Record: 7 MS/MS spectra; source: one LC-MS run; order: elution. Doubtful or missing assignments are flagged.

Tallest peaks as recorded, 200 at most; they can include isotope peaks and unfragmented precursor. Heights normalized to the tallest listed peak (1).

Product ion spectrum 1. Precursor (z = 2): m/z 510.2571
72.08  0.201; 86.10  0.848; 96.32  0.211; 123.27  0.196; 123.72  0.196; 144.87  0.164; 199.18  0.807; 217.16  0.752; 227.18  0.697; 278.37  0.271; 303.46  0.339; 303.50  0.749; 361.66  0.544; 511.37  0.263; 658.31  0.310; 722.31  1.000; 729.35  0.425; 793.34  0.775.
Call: LLAPDM[Oxidation]ESK, probability 35%
Identified fragments:
86.10	L/I immonium
199.18	a2
227.18	b2
361.66	y6^2
658.31	y6-CH4SO
722.31	y6
793.34	y7

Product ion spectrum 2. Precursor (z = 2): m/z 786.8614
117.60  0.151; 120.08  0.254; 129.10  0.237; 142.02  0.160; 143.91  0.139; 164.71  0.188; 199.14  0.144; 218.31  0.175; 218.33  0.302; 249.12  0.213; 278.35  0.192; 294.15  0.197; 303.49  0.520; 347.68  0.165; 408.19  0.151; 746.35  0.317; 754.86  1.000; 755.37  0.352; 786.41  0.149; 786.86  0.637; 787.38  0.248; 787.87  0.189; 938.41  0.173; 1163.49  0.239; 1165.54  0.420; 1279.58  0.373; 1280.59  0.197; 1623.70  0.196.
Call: FEQDFRDQVNM[Oxidation]K, probability 50%
Identified fragments:
120.08	F immonium
129.10	y1-H2O
249.12	a2
294.15	y2
408.19	y3
754.86	parent-CH4SO^2
755.37	parent-CH4SO^2 M+1
786.86	parent^2
938.41	b7
1165.54	b9
1279.58	b10
1280.59	b10 M+1

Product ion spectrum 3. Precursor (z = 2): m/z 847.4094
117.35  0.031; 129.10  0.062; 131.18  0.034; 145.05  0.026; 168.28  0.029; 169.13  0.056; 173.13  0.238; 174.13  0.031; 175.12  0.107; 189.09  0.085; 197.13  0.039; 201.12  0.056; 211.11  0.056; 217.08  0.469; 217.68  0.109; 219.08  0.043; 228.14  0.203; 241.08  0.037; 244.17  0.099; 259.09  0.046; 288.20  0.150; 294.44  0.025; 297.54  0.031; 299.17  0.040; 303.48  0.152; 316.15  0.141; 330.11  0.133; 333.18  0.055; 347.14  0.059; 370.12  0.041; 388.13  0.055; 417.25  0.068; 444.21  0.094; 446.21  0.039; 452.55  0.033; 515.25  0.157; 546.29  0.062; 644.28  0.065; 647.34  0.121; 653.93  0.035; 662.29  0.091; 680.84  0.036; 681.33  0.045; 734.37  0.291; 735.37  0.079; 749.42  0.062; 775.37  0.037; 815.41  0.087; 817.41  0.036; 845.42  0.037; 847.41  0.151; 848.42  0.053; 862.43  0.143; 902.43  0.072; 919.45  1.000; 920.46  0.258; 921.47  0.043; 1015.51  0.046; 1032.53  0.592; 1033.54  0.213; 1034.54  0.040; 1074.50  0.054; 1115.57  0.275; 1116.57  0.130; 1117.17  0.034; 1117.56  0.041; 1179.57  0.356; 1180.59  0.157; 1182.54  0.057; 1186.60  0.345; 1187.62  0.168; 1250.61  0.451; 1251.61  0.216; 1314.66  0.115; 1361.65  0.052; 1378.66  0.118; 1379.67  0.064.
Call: SDLQAEQSNSLKSMR, probability 40%
Identified fragments:
175.12	y1
316.15	b3
444.21	b4
515.25	b5
644.28	b6
680.84	y12-H2O^2
681.33	y12-NH3^2
847.41	parent^2
1032.53	y9-H2O
1033.54	y9-H2O M+1
1034.54	y9-H2O M+2
1179.57	y10
1250.61	y11
1251.61	y11 M+1
1361.65	y12-NH3
1378.66	y12
1379.67	y12 M+1

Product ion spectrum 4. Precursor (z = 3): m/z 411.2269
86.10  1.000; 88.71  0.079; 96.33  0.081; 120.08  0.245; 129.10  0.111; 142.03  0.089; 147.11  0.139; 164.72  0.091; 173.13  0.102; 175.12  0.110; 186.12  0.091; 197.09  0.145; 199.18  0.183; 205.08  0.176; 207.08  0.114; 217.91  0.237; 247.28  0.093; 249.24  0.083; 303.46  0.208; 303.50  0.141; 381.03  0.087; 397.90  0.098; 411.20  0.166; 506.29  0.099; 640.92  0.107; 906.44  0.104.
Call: unassigned

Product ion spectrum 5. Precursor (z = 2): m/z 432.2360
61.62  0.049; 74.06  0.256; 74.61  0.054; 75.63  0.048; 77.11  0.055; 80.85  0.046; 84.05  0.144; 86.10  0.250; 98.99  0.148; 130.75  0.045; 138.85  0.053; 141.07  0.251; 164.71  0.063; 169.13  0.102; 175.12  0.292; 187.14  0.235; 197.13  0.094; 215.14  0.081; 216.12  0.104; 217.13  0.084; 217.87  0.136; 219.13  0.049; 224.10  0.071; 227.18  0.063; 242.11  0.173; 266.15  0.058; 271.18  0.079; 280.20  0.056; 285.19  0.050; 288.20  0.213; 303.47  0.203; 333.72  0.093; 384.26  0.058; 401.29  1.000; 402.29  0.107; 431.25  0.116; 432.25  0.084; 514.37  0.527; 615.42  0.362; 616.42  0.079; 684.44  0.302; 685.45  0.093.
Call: SC[+58.0055]LTIIR, probability 60%; or SC[+58.0055]TLIIR, probability 5%
These differ by one swap of neighbours.
Identified fragments for the leading candidate:
74.06	T immonium
86.10	L/I immonium
175.12	y1
271.18	y2-NH3
288.20	y2
384.26	y3-NH3
401.29	y3
402.29	y3 M+1
615.42	y5

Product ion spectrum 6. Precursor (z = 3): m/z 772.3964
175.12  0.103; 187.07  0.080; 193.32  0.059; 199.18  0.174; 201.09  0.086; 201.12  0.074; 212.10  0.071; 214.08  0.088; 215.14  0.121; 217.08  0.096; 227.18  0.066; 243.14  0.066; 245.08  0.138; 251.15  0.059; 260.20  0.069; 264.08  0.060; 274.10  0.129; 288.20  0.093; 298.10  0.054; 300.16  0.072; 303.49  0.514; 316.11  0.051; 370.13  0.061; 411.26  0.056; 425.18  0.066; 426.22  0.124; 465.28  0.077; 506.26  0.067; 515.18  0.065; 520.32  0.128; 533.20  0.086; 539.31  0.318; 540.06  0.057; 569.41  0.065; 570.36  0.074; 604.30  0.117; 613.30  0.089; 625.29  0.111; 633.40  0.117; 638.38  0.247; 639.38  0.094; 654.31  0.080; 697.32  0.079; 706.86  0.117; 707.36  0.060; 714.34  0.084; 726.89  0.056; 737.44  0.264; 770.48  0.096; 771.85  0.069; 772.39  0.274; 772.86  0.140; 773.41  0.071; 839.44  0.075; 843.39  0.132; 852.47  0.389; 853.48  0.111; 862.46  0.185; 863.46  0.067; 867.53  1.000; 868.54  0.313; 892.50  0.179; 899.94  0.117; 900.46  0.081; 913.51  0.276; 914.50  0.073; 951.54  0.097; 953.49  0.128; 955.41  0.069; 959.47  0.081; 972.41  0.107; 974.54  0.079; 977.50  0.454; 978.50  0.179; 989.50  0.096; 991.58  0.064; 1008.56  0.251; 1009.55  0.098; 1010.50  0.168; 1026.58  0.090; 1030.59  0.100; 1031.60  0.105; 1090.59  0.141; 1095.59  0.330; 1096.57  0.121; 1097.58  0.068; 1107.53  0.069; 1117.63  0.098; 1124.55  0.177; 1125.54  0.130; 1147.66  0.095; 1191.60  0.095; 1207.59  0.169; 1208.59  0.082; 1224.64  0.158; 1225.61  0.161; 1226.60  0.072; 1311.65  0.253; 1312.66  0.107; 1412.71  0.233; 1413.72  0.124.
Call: no peptide assigned

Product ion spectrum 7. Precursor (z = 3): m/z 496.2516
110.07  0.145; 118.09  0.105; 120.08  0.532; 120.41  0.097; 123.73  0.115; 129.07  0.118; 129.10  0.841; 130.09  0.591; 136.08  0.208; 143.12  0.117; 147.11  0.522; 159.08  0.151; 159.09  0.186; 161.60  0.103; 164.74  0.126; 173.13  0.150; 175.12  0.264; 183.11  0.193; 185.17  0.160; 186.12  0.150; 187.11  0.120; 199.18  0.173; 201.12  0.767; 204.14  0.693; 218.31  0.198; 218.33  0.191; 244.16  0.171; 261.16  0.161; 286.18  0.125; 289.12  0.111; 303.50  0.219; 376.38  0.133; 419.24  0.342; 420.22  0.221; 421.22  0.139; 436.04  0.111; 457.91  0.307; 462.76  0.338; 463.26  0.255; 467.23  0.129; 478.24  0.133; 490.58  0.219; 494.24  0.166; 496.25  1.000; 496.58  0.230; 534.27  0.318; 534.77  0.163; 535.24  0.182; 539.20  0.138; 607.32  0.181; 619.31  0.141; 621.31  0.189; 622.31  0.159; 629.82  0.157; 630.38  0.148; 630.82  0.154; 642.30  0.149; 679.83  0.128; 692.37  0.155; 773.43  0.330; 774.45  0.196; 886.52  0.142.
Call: no reliable match

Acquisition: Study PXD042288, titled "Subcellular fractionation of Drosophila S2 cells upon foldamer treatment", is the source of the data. This one is from Drosophila melanogaster. Sample details: material: cultured cells; medium: Schneider's Drosophila medium; time: 48 h. The peptides result from digestion with trypsin. Tandem mass spectra were obtained on Q Exactive HF by means of HCD fragmentation.